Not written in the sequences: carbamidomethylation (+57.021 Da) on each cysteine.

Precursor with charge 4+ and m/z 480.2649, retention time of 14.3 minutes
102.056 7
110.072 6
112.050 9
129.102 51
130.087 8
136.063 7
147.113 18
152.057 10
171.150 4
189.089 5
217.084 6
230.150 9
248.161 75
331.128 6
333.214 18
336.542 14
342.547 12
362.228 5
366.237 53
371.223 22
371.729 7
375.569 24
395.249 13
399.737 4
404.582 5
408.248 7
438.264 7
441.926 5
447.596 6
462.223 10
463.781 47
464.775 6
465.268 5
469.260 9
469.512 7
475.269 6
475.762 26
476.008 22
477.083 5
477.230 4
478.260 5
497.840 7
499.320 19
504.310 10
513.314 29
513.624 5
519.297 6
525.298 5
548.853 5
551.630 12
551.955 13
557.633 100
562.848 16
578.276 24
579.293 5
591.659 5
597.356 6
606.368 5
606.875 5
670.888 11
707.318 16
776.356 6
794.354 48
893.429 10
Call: TRRIVDGKVVSETNDTK
Confidence: 0.99
Modified residues: none
Molecular formula: C79H140N26O29
Precursor error: +1.3 ppm
Explained intensity: 69%
Bonds covered: 11 of 16
Protein: Keratin, type I cytoskeletal 18 (KRT18, P05783)
Location: 410-426
Taxon: Homo sapiens
Precursor neutral mass: 1917.030 Da
Order not fixed by the main ion series: T1-D6
Peaks accounted for:
102.056 7 Imm-E
110.072 6 ?
112.050 9 ?
129.102 51 y1-H2O
130.087 8 y1-NH3
136.063 7 ?
147.113 18 y1
152.057 10 ?
171.150 4 ?
189.089 5 internal-SE-CO
217.084 6 internal-SE
230.150 9 y2-H2O
248.161 75 y2
331.128 6 internal-TND
333.214 18 ?
336.542 14 ?
342.547 12 b9(3+)
362.228 5 ?
366.237 53 ?
371.223 22 b6(2+)
371.729 7 ?
375.569 24 b10(3+)
395.249 13 ?
399.737 4 b7(2+)
404.582 5 b11(3+)
408.248 7 ?
438.264 7 ?
441.926 5 ?
447.596 6 b12(3+)
462.223 10 ?
463.781 47 b8(2+)
464.775 6 ?
465.268 5 ?
469.260 9 ?
469.512 7 ?
475.269 6 ?
475.762 26 precursor-H2O(4+)
476.008 22 precursor-NH3(4+)
477.083 5 ?
477.230 4 y4
478.260 5 ?
497.840 7 ?
499.320 19 ?
504.310 10 b9-H2O(2+)
513.314 29 b9(2+)
513.624 5 ?
519.297 6 b14(3+)
525.298 5 ?
548.853 5 ?
551.630 12 ?
551.955 13 ?
557.633 100 b15(3+)
562.848 16 b10(2+)
578.276 24 y5
579.293 5 ?
591.659 5 ?
597.356 6 b11-H2O(2+)
606.368 5 b11(2+)
606.875 5 b11(2+) 13C
670.888 11 b12(2+)
707.318 16 y6
776.356 6 y7-H2O
794.354 48 y7
893.429 10 y8

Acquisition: Derived from Homo sapiens. Recorded for this sample: genotype: CPE knockout. Digestion: none; peptides measured without protease treatment. The peptides were measured on Orbitrap Exploris 480.